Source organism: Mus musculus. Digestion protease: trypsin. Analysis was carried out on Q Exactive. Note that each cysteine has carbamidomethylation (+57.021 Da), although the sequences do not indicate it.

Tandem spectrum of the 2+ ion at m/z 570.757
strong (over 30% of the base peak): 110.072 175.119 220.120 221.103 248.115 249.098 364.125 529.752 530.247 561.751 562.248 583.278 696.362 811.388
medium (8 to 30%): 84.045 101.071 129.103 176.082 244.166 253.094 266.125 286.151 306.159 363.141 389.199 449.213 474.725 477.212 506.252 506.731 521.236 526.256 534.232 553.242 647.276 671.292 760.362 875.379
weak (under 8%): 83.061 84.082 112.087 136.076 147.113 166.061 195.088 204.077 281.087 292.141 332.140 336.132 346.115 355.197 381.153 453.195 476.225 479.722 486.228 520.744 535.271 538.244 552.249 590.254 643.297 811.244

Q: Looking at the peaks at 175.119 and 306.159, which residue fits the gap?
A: A difference of 131.040 is observed; it matches methionine (M), residue mass 131.040.

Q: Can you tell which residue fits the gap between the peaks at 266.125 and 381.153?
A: Subtraction gives 115.028, which matches the residue mass of aspartate (D) (115.027).

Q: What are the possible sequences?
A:
#1 QHDLGHM(ox)MR (confidence 0.95)
#2 QHDLGHMM(ox)R (confidence 0.05)

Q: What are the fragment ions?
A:
249.098: b2-NH3
364.125: b3-NH3
110.072: immonium H
811.388: y7-CH4SO
583.278: y5-CH4SO
248.115: b2-H2O
696.362: y6-CH4SO
562.248: parent-NH3 2+
561.751: parent-H2O 2+
175.119: y1
647.276: y5
363.141: b3-H2O
760.362: y6
253.094: internal HD
526.256: y4-CH4SO
534.232: b5-NH3
477.212: b4-NH3
266.125: b2
389.199: y3-CH4SO
474.725: y8-CH4SO 2+
306.159: y2
506.731: y8 2+
84.045: immonium Q-NH3
101.071: a1
671.292: b6-NH3
381.153: b3
590.254: y4
453.195: y3
476.225: b4-H2O
112.087: immonium R-NH3
195.088: internal GH

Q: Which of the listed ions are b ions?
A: b2 and b3.

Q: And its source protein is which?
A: Fibronectin (Fn1, P11276), residues 487 to 495.

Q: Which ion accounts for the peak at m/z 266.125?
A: Assignment for m/z 266.125: b2, i.e. the first 2 residues (QH), charge 1+.

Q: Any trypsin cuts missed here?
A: None.